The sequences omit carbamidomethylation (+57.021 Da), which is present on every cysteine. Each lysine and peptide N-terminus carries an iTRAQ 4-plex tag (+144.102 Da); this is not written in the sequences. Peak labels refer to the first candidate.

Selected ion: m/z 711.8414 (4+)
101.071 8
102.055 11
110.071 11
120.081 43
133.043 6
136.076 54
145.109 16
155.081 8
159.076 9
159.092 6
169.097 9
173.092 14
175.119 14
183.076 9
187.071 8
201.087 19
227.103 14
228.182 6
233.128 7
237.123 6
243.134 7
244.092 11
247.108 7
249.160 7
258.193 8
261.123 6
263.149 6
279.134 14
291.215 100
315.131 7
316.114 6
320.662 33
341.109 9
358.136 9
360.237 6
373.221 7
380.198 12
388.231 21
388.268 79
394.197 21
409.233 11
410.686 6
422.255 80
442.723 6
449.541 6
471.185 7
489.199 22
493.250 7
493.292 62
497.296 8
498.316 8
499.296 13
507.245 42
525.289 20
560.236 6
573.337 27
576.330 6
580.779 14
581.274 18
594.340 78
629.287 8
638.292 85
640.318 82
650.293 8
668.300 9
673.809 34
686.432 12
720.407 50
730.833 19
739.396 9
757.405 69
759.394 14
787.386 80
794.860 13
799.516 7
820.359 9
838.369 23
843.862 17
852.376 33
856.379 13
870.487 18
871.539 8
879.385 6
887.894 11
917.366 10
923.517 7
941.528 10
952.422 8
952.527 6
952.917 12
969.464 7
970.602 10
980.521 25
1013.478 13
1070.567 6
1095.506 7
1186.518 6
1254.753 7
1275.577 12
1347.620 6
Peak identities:
  291.215 y1
  638.292 b10^2
  640.318 b5
  422.255 y2
  787.386 b6
  594.340 y4
  757.405 y5
  493.292 y3
  136.076 imm(Y)
  120.081 imm(F)
  507.245 b8^2
  673.809 b11^2
  320.662 b5^2
  852.376 b14^2
  489.199 internal DFPE
  388.231 b3
  394.197 b6^2
  525.289 b4
  201.087 internal AE
  730.833 b12^2
  870.487 y6
  843.862 b14-NH3^2
  145.109 whole tag
  759.394 a6
  580.779 b9^2
  227.103 internal PE
  173.092 internal TA
  794.860 b13^2
  1013.478 b8
  952.917 b16^2 13C
  1275.577 b10
  102.055 imm(E)
  244.092 internal QD
  110.071 imm(H)
  887.894 b15^2
  941.528 y7
  159.076 internal DA-CO
  358.136 internal NQD
  739.396 y5-H2O
  183.076 internal AE-H2O
  952.422 b16^2
  187.071 internal DA
  155.081 internal TA-H2O
  497.296 a4
  101.071 imm(Q)
  629.287 b10-H2O^2
  315.131 internal QDA
  923.517 y7-H2O
  360.237 a3
  263.149 b4^2
  560.236 internal PEFDA
  1070.567 y8
  879.385 b15-NH3^2
  576.330 y4-H2O
  316.114 internal DAE
  442.723 b7^2
Top hit: GSVHDFPEFDANQDAEALYTAMK
Assignment confidence: 99%
Mass error: +1.7 ppm
Share of listed intensity explained: 72%
Bonds covered: 20 of 22
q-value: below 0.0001
Residues the ladder does not order: G1-V3

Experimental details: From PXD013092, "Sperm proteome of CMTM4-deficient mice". The sample was taken from Mus musculus. Experimental condition: material: sperm; itraq mix: Cmtm4 knockout and wild type. Cleavage enzyme: trypsin. Data acquired on Q Exactive.